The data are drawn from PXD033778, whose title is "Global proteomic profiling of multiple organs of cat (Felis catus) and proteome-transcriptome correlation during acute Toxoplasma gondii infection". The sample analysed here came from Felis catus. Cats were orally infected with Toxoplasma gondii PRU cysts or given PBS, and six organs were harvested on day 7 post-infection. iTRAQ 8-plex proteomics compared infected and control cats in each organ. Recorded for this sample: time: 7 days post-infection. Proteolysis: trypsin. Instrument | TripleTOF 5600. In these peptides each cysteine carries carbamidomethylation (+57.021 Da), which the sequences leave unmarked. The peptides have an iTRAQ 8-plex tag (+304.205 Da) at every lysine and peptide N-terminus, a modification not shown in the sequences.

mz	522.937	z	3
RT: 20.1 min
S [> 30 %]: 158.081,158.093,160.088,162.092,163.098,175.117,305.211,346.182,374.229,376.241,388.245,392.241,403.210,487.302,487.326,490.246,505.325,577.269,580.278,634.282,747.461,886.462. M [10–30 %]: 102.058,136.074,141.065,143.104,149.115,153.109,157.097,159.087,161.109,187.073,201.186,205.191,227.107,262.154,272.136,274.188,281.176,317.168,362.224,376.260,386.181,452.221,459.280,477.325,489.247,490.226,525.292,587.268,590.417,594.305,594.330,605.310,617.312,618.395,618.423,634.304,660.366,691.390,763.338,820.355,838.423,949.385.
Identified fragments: 175.12 [y_1]; 346.18 [y_4]; 403.21 [y_5]; 490.25 [y_6]; 577.27 [y_7]; 634.28 [y_8]; 763.34 [y_9]; 820.36 [y_10]; 949.39 [y_11]; 392.24 [b_1]; 505.33 [b_2]; 618.42 [b_3]; 747.46 [b_4]; 158.09 [y_1-NH3]; 272.14 [y_3-NH3]; 386.18 [y_5-NH3]; 487.33 [b_2-H2O]; 477.33 [a_2]; 590.42 [a_3]; 305.21 [tag ion]
First choice: SLLEGEGSSGGGGR [99%]
Chemical formula: C56[13C]7H107N20[15N]O25
Explained intensity: 39%
Cleavages seen: 11 of 13
Protein: Keratin, type I cytoskeletal 10 (KRT10, P13645)
Taxon: Homo sapiens